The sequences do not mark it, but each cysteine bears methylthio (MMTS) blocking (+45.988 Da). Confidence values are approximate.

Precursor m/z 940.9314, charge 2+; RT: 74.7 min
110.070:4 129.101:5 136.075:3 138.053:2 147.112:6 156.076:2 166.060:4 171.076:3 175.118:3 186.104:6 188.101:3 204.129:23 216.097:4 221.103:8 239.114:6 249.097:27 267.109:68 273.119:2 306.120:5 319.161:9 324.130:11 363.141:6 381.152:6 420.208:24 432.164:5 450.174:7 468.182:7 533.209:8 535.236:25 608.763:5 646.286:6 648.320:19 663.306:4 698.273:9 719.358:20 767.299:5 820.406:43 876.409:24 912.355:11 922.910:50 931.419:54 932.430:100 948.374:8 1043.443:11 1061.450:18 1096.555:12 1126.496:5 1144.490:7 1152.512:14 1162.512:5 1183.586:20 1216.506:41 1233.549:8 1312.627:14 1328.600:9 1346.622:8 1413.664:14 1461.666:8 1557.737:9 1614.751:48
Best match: EHGGSTESYITALDTDGK - 99%
Modified residues: none
Elemental formula: C78H121N21O33
Calculated mass: 1879.8436 Da
Mass error: +2.5 ppm
Share of listed intensity explained: 60%
Bond coverage: 16 of 17
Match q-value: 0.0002
Neutral mass: 1879.848 Da
Order not shown by the fragments: D16-G17
Peak assignments: H immonium 110.070 | y1-H2O 129.101 | Y immonium 136.075 | y1 147.112 | a2 239.114 | b2-H2O 249.097 | b2 267.109 | b3-H2O 306.120 | y3 319.161 | b3 324.130 | b4-H2O 363.141 | b4 381.152 | y4 420.208 | b5-H2O 450.174 | b5 468.182 | y5 535.236 | y6 648.320 | b7 698.273 | y7 719.358 | b8-H2O 767.299 | y8 820.406 | y17 2+ 876.409 | b9 948.374 | b10-H2O 1043.443 | b10 1061.450 | y10 1096.555 | b11-H2O 1144.490 | b11 1162.512 | y11 1183.586 | b12 1233.549 | y12 1312.627 | b13-H2O 1328.600 | b13 1346.622 | y13 1413.664 | b14 1461.666 | y15 1557.737 | y16 1614.751

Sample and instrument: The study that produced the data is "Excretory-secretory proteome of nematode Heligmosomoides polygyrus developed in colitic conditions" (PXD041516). Species of origin: Heligmosomoides polygyrus bakeri. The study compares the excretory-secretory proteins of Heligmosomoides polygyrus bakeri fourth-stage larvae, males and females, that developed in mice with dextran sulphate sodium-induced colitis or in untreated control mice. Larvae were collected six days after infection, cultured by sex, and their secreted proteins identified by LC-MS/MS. Sample conditions: material: excretory-secretory products; time: L4 stage (6 days post infection). The peptides result from digestion with trypsin. Spectra from LTQ Orbitrap Elite.